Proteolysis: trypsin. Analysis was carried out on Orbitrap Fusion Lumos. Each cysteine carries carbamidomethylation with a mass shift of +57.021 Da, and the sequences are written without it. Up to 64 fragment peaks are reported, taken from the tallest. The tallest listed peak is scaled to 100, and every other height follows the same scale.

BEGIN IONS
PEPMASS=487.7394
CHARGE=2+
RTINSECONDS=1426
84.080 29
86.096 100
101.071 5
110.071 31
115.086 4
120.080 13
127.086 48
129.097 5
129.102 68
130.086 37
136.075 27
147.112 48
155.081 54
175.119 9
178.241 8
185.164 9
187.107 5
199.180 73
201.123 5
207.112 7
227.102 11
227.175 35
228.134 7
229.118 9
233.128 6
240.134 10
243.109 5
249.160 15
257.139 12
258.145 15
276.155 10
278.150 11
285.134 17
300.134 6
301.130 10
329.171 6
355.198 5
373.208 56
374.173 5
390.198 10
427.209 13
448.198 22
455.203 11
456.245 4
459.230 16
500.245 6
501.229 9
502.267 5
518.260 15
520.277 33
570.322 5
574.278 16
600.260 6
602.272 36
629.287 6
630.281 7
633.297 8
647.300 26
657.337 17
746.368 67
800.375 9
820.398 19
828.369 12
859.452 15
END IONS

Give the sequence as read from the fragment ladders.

The precursor, m/z 487.7394 with charge state 2+, has neutral mass 973.464 Da.

y series read C-terminus first; origin at water plus a proton (19.018):
y1 147.112: +128.094 = K
y2 276.155: +129.043 = E
y3 373.208: +97.053 = P
y4 520.277: +147.069 = F
y5 657.337: +137.060 = H
y6 820.398: +163.061 = Y
From the end of the y ladder to the whole peptide (MH+): 154.07 = tentatively G + P, order unknown

The b ladder begins at 1.007 (a proton) and is read from the N-terminus:
b2 155.081: +154.074 = tentatively G + P, order unknown
b4 455.203: +300.122 = tentatively H + Y, or N + W, order unknown
b5 602.272: +147.069 = F
b7 828.369: +226.097 = tentatively E + P, order unknown
Remaining mass between the last b ion and MH+ - H2O: 128.09 = K

Sequence with mass gaps: [154.074 Da]YHFPEK.

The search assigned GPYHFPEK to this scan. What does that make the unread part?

154.074: GP, 154.074 by calculation
Peptide mass: 973.466 Da (calculated).

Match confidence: very high, 99%
Annotation: y1 (147.11) | y2 (276.16) | y3 (373.21) | y4 (520.28) | y5 (657.34) | y5++ (329.17) | y6 (820.40) | y7++ (459.23) | b2 (155.08) | b4 (455.20) | b5 (602.27) | b7 (828.37) | y1-H2O (129.10) | y1-NH3 (130.09) | y2-H2O (258.15) | y3-H2O (355.20) | y4-H2O (502.27) | b3-H2O (300.13) | a2 (127.09) | a4 (427.21) | a5 (574.28) | a7 (800.38) | internal-PE (227.10) | internal-HF-CO (257.14) | internal-HF (285.13) | internal-YH (301.13) | internal-FPE (374.17) | internal-YHF (448.20) | Imm-K-NH3 (84.08) | Imm-H (110.07) | Imm-F (120.08) | Imm-Y (136.08)